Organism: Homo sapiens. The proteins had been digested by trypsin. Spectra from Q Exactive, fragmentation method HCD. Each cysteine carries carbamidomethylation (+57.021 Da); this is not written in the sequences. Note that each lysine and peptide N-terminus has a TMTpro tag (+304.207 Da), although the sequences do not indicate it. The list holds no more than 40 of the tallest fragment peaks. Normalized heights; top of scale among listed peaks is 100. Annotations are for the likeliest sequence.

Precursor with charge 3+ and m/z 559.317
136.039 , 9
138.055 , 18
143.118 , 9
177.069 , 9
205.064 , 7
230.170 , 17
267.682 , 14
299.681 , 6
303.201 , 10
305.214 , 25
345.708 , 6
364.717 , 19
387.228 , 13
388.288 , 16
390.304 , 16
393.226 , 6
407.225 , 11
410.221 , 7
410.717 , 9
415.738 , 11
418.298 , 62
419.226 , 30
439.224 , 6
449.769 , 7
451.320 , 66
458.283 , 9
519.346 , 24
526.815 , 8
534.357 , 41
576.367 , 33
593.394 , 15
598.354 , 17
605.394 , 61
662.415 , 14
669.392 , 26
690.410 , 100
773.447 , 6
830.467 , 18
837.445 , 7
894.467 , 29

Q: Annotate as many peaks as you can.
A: y1 = 451.320, y2 = 598.354, y2^2 = 299.681, y3 = 669.392, b1 = 418.298, b2 = 519.346, b3 = 576.367, b4 = 690.410, b5 = 837.445, b6 = 894.467, y2-CH4SO = 534.357, y2-CH4SO^2 = 267.682, y3-CH4SO = 605.394, b5-CH4SO = 773.447, b6-CH4SO = 830.467, a1 = 390.304, a4 = 662.415, M[Oxidation]G-CO internal = 177.069, M[Oxidation]G internal = 205.064, whole tag = 305.214

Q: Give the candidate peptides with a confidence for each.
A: ITGNM[Oxidation]GLAM[Oxidation]K
Match confidence: very high, 99%
Not ruled out: none

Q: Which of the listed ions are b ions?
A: b1, b2, b3, b4, b5 and b6.

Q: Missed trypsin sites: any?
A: Missed sites: 0.

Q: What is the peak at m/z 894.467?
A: The annotation at m/z 894.467 is b6, which stands for the first 6 residues (ITGNMG), charge 1+.

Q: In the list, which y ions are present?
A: y1, y2 and y3.